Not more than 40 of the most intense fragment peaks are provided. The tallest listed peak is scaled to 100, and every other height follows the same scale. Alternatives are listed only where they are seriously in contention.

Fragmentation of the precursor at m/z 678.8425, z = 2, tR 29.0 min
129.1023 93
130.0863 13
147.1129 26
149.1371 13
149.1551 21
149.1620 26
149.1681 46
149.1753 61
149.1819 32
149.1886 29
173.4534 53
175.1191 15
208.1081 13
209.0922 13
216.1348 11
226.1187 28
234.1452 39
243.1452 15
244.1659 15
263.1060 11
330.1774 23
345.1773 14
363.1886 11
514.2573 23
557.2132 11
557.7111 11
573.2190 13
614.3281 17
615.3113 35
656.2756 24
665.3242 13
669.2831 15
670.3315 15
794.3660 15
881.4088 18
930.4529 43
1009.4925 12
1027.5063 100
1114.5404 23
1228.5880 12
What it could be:
#1 KNSPPNNELESK (confidence 99%)
PTMs: none
Monoisotopic mass: 1355.6681 Da
Error: +1.7 ppm
Intensity explained: 52%
Bond coverage: 8 of 11
Organism: Fusobacterium nucleatum
Measured neutral mass: 1355.670 Da
Matched peaks: 129.1023 is y1-H2O, 130.0863 is y1-NH3, 147.1129 is y1, 216.1348 is y2-H2O, 226.1187 is b2-NH3, 234.1452 is y2, 243.1452 is b2, 330.1774 is b3, 345.1773 is y3-H2O, 363.1886 is y3, 514.2573 is y9^2, 665.3242 is PPNNEL internal, 670.3315 is parent-NH3^2, 881.4088 is b8, 930.4529 is y8, 1009.4925 is y9-H2O, 1027.5063 is y9, 1114.5404 is y10, 1228.5880 is y11

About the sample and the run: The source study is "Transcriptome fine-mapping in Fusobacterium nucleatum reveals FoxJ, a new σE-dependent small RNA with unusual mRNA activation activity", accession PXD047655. Species sampled: Fusobacterium nucleatum subsp. nucleatum ATCC 23726. Sample details: strain: ATCC 23726; material: cells; genome: NZ_CP028109.1. Protease: trypsin. Fragmentation was carried out by HCD, with Orbitrap Fusion as the instrument.